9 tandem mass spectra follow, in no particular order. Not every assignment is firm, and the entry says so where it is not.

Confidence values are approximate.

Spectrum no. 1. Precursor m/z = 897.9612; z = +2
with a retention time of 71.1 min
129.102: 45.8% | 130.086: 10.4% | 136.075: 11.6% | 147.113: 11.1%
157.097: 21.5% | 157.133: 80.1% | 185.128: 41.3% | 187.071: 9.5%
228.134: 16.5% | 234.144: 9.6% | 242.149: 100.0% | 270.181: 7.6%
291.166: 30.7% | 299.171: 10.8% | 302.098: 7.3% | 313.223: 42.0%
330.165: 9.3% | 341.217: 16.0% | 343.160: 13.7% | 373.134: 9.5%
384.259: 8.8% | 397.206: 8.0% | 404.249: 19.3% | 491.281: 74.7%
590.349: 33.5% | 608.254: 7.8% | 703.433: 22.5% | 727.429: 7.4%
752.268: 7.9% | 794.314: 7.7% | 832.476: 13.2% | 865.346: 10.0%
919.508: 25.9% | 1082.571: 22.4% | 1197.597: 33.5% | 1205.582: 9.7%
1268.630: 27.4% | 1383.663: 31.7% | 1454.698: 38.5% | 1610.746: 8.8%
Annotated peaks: 147.113: y1, 234.144: y2, 291.166: y3, 404.249: y4, 491.281: y5, 590.349: y6, 703.433: y7, 832.476: y8, 919.508: y9, 1082.571: y10, 1197.597: y11, 1268.630: y12, 1383.663: y13, 1454.698: y14, 185.128: b2, 242.149: b3, 341.217: b4, 129.102: y1-H2O, 130.086: y1-NH3, 157.133: a2, 313.223: a4, 157.097: internal-GV, 187.071: internal-AD, 228.134: internal-GVA, 270.181: internal-IGV, 302.098: internal-DAD, 330.165: internal-SEL, 343.160: internal-GVAD, 373.134: internal-ADAD, 136.075: imm. Y
Possible peptides:
1) AIGVADADYSELVSIGSK (99%)
Source protein: Collagen alpha-1(XIV) chain (COL14A1, Q05707)
Residues: 1166-1183
Protein's organism: Homo sapiens

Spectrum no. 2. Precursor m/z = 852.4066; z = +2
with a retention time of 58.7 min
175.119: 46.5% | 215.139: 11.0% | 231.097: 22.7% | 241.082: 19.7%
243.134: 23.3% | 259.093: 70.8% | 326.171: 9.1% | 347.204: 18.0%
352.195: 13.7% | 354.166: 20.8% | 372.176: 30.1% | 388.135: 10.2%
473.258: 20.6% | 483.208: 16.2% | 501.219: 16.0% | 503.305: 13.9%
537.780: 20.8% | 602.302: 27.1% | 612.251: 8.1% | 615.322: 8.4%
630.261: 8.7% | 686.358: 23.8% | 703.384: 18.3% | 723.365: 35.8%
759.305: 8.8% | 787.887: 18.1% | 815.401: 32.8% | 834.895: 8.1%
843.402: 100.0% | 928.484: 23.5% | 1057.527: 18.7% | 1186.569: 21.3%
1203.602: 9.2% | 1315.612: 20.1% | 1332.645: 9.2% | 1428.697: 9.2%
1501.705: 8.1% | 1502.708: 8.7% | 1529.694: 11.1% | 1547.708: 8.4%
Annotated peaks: 175.119: y1, 347.204: y3, 503.305: y4, 703.384: y6, 473.258: y8++, 537.780: y9++, 1203.602: y10, 602.302: y10++, 1332.645: y11, 723.365: y12++, 787.887: y13++, 259.093: b2, 372.176: b3, 501.219: b4, 630.261: b5, 759.305: b6, 1529.694: b13, 615.322: y5-NH3, 686.358: y6-NH3, 815.401: y7-NH3, 928.484: y8-NH3, 1057.527: y9-NH3, 1186.569: y10-NH3, 1315.612: y11-NH3, 1428.697: y12-NH3, 241.082: b2-H2O, 354.166: b3-H2O, 483.208: b4-H2O, 612.251: b5-H2O, 231.097: a2, 1501.705: a13, 843.402: precursor-H2O++, 215.139: internal-EL-CO, 243.134: internal-EL, 388.135: internal-EEE, 1502.708: a13 isotope
Possible peptides:
1) EELEEELEAERTAR (99%)

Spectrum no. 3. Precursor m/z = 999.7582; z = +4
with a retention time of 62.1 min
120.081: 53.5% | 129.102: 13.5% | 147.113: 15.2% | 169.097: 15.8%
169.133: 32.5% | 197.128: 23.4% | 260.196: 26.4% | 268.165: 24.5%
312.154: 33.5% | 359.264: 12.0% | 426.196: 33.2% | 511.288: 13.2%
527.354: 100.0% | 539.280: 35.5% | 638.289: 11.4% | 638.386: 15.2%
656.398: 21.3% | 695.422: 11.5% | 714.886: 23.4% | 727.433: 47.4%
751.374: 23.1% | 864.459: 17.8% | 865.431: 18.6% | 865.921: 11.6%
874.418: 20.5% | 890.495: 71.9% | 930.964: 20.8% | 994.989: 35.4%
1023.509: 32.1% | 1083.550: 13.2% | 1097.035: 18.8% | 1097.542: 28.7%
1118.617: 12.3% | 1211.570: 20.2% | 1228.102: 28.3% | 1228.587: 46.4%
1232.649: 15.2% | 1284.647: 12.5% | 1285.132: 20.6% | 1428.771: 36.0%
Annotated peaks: 147.113: y1, 260.196: y2, 359.264: y3, 527.354: y5, 656.398: y6, 727.433: y7, 890.495: y8, 1232.649: y11, 1428.771: y13, 714.886: y13++, 638.289: b7, 751.374: b8, 864.459: b9, 1211.570: b12, 874.418: b17++, 930.964: b18++, 994.989: b19++, 1023.509: b20++, 1097.035: b21++, 1228.102: b23++, 129.102: y1-H2O, 638.386: y6-H2O, 169.097: b2-H2O, 865.921: b17-NH3++, 169.133: internal-PV-CO, 197.128: internal-PV, 268.165: internal-PAV, 312.154: internal-PVD, 426.196: internal-PVDN, 539.280: internal-PVDNL, 120.081: imm. F, 1097.542: b21++ isotope
Possible peptides:
1) SVAGADHIITMDLHASQIQGFFDIPVDNLYAEPAVLK (99%)
Source protein: Ribose-phosphate pyrophosphokinase 1 (PRPS1, P60891)
Residues: 117-153
Protein's organism: Homo sapiens

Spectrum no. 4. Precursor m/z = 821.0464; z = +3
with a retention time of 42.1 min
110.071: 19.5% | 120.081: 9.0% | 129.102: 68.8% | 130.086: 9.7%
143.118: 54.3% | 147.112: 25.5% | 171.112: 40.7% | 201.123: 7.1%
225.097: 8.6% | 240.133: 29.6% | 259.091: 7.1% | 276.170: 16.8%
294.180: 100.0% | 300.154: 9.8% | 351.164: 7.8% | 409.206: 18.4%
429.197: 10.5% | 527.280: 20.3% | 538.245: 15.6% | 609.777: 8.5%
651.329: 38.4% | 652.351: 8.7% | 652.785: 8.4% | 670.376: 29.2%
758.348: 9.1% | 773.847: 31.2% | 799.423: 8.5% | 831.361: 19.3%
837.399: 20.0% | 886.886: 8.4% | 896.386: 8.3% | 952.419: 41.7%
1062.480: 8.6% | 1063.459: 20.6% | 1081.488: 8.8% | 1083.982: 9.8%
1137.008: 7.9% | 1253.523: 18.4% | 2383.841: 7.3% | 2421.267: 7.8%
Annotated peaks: 147.112: y1, 294.180: y2, 409.206: y3, 538.245: y4, 651.329: y5, 837.399: y7, 952.419: y8, 652.785: y11++, 773.847: y13++, 1083.982: b18++, 129.102: y1-H2O, 130.086: y1-NH3, 276.170: y2-H2O, 1062.480: y9-H2O, 1063.459: y9-NH3, 201.123: a2, 225.097: internal-SH, 259.091: internal-EE, 300.154: internal-ADI, 429.197: internal-ADIE, 110.071: imm. H, 120.081: imm. F
Possible peptides:
1) VEEKIEWLESHQDADIEDFK as its M+1 isotope (90%)
Source protein: Endoplasmic reticulum chaperone BiP (HSPA5, P11021)
Residues: 598-617
Protein's organism: Homo sapiens

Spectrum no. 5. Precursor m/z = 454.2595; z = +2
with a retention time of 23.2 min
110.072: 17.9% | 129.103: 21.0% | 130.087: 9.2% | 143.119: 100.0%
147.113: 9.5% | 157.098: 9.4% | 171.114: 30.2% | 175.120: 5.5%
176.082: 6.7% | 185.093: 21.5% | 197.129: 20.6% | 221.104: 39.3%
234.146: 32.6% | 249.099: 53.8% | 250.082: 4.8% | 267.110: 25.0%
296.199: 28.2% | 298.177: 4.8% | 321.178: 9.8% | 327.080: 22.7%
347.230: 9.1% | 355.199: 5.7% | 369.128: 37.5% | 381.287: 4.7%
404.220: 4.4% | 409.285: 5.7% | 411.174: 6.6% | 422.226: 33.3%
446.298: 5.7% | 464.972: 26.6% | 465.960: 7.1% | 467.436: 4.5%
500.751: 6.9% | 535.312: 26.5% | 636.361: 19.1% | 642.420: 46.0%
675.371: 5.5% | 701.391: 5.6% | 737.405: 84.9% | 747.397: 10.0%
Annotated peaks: 147.113: y1, 234.146: y2, 321.178: y3, 422.226: y4, 535.312: y5, 636.361: y6, 737.405: y7, 171.114: b2, 129.103: y1-H2O, 130.087: y1-NH3, 404.220: y4-H2O, 355.199: b4-H2O, 143.119: a2
Possible peptides:
1) AVTTITSSK (99%)
Source protein: Probable ATP-dependent RNA helicase DDX28 (DDX28, Q9NUL7)
Residues: 349-357
Protein's organism: Homo sapiens

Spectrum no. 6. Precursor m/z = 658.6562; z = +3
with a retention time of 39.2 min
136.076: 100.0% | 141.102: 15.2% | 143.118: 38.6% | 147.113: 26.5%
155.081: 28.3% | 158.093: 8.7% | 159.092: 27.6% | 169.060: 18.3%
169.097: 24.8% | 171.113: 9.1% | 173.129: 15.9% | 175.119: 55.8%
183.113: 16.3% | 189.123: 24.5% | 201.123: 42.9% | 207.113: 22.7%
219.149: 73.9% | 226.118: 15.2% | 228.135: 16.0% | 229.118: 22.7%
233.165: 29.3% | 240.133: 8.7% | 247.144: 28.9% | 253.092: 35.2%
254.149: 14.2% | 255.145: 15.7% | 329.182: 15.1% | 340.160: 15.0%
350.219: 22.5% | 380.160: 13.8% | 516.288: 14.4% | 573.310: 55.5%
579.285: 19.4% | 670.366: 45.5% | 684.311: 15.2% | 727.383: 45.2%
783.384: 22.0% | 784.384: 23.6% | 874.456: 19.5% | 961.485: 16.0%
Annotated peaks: 175.119: y1, 516.288: y5, 573.310: y6, 670.366: y7, 727.383: y8, 874.456: y9, 961.485: y10, 201.123: b2, 158.093: y1-NH3, 183.113: b2-H2O, 240.133: b3-H2O, 173.129: a2, 141.102: internal-PA-CO, 155.081: internal-GP, 169.097: internal-PA, 226.118: internal-PGA, 340.160: internal-PGAN, 136.076: imm. Y
Possible peptides:
1) VTGYGGFPAYSFGPGANVGR (90%)
Source protein: Collagen alpha-1(XV) chain (COL15A1, P39059)
Residues: 58-77
Protein's organism: Homo sapiens

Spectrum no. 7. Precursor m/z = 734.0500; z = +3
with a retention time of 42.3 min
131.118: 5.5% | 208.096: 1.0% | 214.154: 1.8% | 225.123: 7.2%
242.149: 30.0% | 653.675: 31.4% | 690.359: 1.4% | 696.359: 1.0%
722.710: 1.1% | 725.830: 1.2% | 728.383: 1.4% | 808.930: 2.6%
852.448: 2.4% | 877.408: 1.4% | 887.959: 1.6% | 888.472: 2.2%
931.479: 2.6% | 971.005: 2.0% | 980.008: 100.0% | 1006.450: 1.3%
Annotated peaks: 808.930: y16++, 852.448: y17++, 887.959: y18++, 931.479: y19++, 980.008: y20++, 653.675: y20+++, 696.359: y21+++, 242.149: b2, 971.005: y20-H2O++, 225.123: b2-NH3, 214.154: a2, 728.383: precursor-NH3+++
Possible peptides:
1) IQPSASGSLVGRENELSAGLSK (60%)

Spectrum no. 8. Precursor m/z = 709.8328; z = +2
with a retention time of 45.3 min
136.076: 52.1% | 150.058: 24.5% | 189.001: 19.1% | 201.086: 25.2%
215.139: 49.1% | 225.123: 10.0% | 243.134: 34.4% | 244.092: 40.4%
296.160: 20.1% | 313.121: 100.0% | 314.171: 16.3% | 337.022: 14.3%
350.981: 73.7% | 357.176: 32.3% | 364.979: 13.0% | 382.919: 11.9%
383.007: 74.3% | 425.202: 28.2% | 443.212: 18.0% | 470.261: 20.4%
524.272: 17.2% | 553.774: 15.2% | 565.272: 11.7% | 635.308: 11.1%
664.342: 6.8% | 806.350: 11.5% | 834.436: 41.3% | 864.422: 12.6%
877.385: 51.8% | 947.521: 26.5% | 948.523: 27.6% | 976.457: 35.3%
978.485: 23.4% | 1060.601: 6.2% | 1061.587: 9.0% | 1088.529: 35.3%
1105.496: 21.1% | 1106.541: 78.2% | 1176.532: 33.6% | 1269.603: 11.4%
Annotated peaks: 150.058: y1, 313.121: y2, 806.350: y6, 877.385: y7, 976.457: y8, 1105.496: y9, 1176.532: y10, 243.134: b2, 314.171: b3, 443.212: b4, 978.485: b9, 1106.541: b10, 553.774: b10++, 1269.603: b11, 635.308: b11++, 225.123: b2-H2O, 296.160: b3-H2O, 425.202: b4-H2O, 524.272: b5-H2O, 1088.529: b10-H2O, 215.139: a2, 201.086: internal-AE, 136.076: imm. Y
Possible peptides:
1) ELAEVAEHVQYM (99%)
Source protein: Geminin (GMNN, O75496)
Residues: 140-151
Protein's organism: Homo sapiens

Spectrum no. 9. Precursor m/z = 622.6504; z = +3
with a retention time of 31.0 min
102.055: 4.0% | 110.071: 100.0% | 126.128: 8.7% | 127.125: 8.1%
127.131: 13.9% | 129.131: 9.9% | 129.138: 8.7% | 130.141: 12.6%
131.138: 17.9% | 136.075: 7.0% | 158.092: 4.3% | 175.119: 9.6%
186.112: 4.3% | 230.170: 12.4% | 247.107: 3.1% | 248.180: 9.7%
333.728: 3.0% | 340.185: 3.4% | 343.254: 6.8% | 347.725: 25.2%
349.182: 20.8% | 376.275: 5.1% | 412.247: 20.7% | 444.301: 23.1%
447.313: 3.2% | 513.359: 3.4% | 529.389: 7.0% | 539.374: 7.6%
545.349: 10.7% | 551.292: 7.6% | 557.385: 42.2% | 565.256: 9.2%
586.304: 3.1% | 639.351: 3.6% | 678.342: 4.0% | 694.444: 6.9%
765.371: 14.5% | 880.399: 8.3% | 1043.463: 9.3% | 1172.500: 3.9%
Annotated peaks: 175.119: y1, 349.182: y3, 565.256: y5, 678.342: y6, 765.371: y7, 880.399: y8, 1043.463: y9, 1172.500: y10, 158.092: y1-NH3, 102.055: imm. E, 110.071: imm. H, 136.075: imm. Y
Possible peptides:
1) TKITIHEYDSITDSSR (90%)
Source protein: Inositol 1,4,5-trisphosphate-gated calcium channel ITPR2 (ITPR2, Q14571)
Residues: 809-824
Protein's organism: Homo sapiens

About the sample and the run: Taxon: Homo sapiens. MS2 fragmentation method: HCD.